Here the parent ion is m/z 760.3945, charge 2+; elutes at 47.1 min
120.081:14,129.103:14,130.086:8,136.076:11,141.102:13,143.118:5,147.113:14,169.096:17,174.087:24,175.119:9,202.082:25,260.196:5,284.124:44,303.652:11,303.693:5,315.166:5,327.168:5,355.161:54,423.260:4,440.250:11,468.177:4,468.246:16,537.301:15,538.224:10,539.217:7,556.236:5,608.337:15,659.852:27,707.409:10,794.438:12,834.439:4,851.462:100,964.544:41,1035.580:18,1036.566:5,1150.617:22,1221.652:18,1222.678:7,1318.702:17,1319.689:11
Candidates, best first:
- NSPADAIGSVANYLK (0.99)
Mods: none
Chemical formula: C66H106N18O23
Error: +4.4 ppm
Backbone bonds with an ion: 13 of 14
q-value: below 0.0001
Precursor neutral mass: 1518.774 Da
Residues the ladder does not order: N1-S2
Peak identities:
y8	851.462
int. PADA	355.161
int. PAD	284.124
y9	964.544
y13 2+	659.852
b2	202.082
a2	174.087
y11	1150.617
y10	1035.580
y12	1221.652
y13	1318.702
int. PA	169.096
int. PADAI	468.246
y5	608.337
y4	537.301
y1-H2O	129.103
y1	147.113
int. PA-CO	141.102
y7	794.438
immonium Y	136.076
y6	707.409
b6-H2O	538.224
y1-NH3	130.086
y2	260.196
b6	556.236
int. GSVA	315.166
b5-NH3	468.177
y3	423.260
y8-NH3	834.439

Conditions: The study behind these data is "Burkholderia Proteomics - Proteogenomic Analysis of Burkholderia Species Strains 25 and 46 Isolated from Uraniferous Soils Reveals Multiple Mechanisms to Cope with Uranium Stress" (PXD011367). The sample was taken from Burkholderia sp. H5.7(2011). Conditions of this sample: strain: SRS-46; genome: SAMN08567954; material: cells; treatment: uranyl nitrate; dose: 1000 µM uranium; time: 1 day; medium: 4 M medium with 0.04% yeast extract. Cleavage enzyme: trypsin. The measurements were made on Q Exactive.